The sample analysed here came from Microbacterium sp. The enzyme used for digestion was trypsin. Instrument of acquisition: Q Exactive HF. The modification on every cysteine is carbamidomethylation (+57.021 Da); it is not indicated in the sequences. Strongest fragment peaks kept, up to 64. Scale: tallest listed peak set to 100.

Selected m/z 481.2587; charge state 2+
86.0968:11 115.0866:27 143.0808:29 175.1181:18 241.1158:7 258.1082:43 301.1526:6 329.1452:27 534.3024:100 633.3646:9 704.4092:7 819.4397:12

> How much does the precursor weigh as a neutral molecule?
By the relation M = (m/z − 1.00728) × 2, M is 960.503 Da.

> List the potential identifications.
AADAVPVYR
Estimated confidence: almost certain

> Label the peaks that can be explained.
y1 (175.1181) | y4 (534.3024) | y5 (633.3646) | y6 (704.4092) | y7 (819.4397) | b2 (143.0808) | b3 (258.1082) | b4 (329.1452) | a2 (115.0866) | a4 (301.1526)

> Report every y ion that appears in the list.
y1, y4, y5, y6 and y7.

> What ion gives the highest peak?
The signal at m/z 534.3024 corresponds to y4, namely the last 4 residues (PVYR), charge 1+.

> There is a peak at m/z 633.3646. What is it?
m/z 633.3646 is identified as y5, representing the last 5 residues (VPVYR), charge 1+.